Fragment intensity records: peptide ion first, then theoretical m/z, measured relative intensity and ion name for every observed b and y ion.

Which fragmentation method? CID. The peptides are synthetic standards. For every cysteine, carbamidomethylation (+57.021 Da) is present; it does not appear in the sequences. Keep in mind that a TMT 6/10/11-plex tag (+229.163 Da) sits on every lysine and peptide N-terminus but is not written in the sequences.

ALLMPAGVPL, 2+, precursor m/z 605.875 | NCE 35
229.155;48 <y2>
527.375;1 <b3>
553.334;4 <y6>
658.416;5 <b4>
883.527;3 <b7>
982.596;100 <b8>

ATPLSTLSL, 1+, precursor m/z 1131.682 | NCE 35
402.255;25 <b2>
612.392;26 <b4>
699.424;31 <b5>
730.435;19 <y7>
800.472;56 <b6>
831.482;9 <y8>
913.556;100 <b7>
1000.588;78 <b8>

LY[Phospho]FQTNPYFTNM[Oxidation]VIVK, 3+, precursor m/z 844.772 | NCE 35
343.254;10 <b1>
344.252;2 <y4 2+>
376.276;80 <y1>
417.770;4 <y5 2+>
475.344;67 <y2>
525.315;8 <y7 2+>
586.284;8 <b2>
588.428;62 <y3>
598.849;11 <y8 2+>
680.381;6 <y9 2+>
687.497;32 <y4>
728.907;100 <y10 2+>
733.352;22 <b3>
785.929;14 <y11 2+>
834.532;20 <y5>
836.453;20 <y12 2+>
861.411;9 <b4>
900.482;6 <y13 2+>
948.575;11 <y6>
962.459;9 <b5>
974.016;21 <y14 2+>
1049.623;20 <y7>
1076.502;100 <b6>
1095.531;2 <y15 2+>
1173.554;2 <b7>
1196.691;11 <y8>
1336.618;19 <b8>
1359.754;6 <y9>
1483.686;25 <b9>
1698.777;2 <b11>

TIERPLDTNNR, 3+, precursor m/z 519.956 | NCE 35
175.119;7 <y1>
289.162;1 <y2>
310.143;1 <y5 2+>
331.218;8 <b1>
365.226;76 <b4 2+>
366.685;4 <y6 2+>
403.205;4 <y3>
413.753;1 <b5 2+>
415.212;13 <y7 2+>
444.302;20 <b2>
470.295;17 <b6 2+>
493.262;37 <y8 2+>
504.252;100 <y4>
527.808;69 <b7 2+>
557.784;3 <y9 2+>
573.345;32 <b3>
578.332;9 <b8 2+>
614.326;9 <y10 2+>
619.279;29 <y5>
635.354;32 <b9 2+>
692.375;63 <b10 2+>
729.446;3 <b4>
732.363;7 <y6>
826.498;1 <b5>
829.416;50 <y7>

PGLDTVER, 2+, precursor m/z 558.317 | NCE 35
175.119;15 <y1>
304.162;1 <y2>
384.244;6 <b2>
403.230;2 <y3>
497.328;9 <b3>
504.278;100 <y4>
612.355;100 <b4>
619.305;5 <y5>
713.403;16 <b5>
732.389;2 <y6>
789.410;6 <y7>
812.472;20 <b6>
941.514;38 <b7>

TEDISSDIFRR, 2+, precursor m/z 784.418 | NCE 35
331.218;3 <b1>
460.260;15 <b2>
478.288;4 <y3>
497.277;2 <y8 2+>
554.791;2 <y9 2+>
575.287;100 <b3>
591.373;53 <y4>
619.311;3 <y10 2+>
688.371;15 <b4>
697.362;35 <b10 2+>
706.399;98 <y5>
775.404;53 <b5>
793.432;2 <y6>
862.436;4 <b6>
880.464;9 <y7>
977.462;83 <b7>
993.548;54 <y8>
1090.547;7 <b8>
1108.575;12 <y9>
1237.617;5 <y10>
1393.716;66 <b10>

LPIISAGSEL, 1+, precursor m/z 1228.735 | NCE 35
343.254;5 <b1>
440.307;6 <b2>
476.235;1 <y5>
553.391;38 <b3>
563.267;4 <y6>
666.475;64 <b4>
676.351;4 <y7>
753.507;41 <b5>
824.544;38 <b6>
881.566;31 <b7>
886.488;53 <y9>
968.598;41 <b8>
1097.640;100 <b9>

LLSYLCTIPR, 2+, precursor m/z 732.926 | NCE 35
272.172;10 <y2>
343.254;39 <b1>
385.256;4 <y3>
456.338;26 <b2>
486.303;10 <y4>
543.370;20 <b3>
646.334;16 <y5>
706.434;39 <b4>
759.418;20 <y6>
819.518;31 <b5>
922.482;30 <y7>
979.548;15 <b6>
1009.514;86 <y8>
1080.596;30 <b7>
1122.598;100 <y9>
1193.680;18 <b8>
1290.733;3 <b9>

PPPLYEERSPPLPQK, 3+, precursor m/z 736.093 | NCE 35
301.197;4 <y3 2+>
327.223;1 <b1>
376.276;15 <y1>
424.276;1 <b2>
454.792;14 <y6 2+>
498.308;1 <y7 2+>
504.334;3 <y2>
576.359;28 <y8 2+>
601.387;51 <y3>
606.335;41 <b8 2+>
634.413;12 <b4>
640.880;100 <y9 2+>
649.851;31 <b9 2+>
698.377;6 <b10 2+>
705.401;9 <y10 2+>
714.471;19 <y4>
746.904;3 <b11 2+>
786.933;5 <y11 2+>
797.476;10 <b5>
803.446;17 <b12 2+>
811.524;14 <y5>
843.475;3 <y12 2+>
851.972;1 <b13 2+>
892.001;27 <y13 2+>
908.577;38 <y6>
916.001;7 <b14 2+>
926.518;44 <b6>
940.528;82 <y14 2+>
995.609;13 <y7>
1055.561;10 <b7>
1151.710;3 <y8>
1280.752;3 <y9>
1298.694;2 <b9>
1605.884;2 <b12>
1782.995;1 <y13>
1880.048;2 <y14>

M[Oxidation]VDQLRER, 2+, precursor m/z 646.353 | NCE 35
559.297;17 <b7 2+>
591.301;83 <b3>
701.405;100 <y5>
1117.587;33 <b7>

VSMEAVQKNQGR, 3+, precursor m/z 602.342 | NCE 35
175.119;6 <y1>
232.140;3 <y2>
329.239;16 <b1>
360.199;5 <y3>
416.271;19 <b2>
474.242;8 <y4>
480.283;9 <y6 2+>
529.817;15 <y7 2+>
547.311;13 <b3>
565.336;84 <y8 2+>
629.857;10 <y9 2+>
666.391;24 <b8 2+>
676.354;52 <b4>
695.377;16 <y10 2+>
723.413;27 <b9 2+>
738.893;100 <y11 2+>
747.391;39 <b5>
787.442;30 <b10 2+>
815.953;52 <b11 2+>
831.500;9 <y5>
846.459;21 <b6>
959.558;4 <y6>
974.518;6 <b7>
1058.627;4 <y7>
1129.664;2 <y8>
1476.779;1 <y11>

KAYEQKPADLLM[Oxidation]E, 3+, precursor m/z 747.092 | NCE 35
295.096;10 <y2>
411.268;5 <b3 2+>
475.789;15 <b4 2+>
539.818;5 <b5 2+>
718.447;95 <b6 2+>
802.492;15 <b8 2+>
804.381;20 <y7>
860.006;85 <b9 2+>
916.548;55 <b10 2+>
973.090;100 <b11 2+>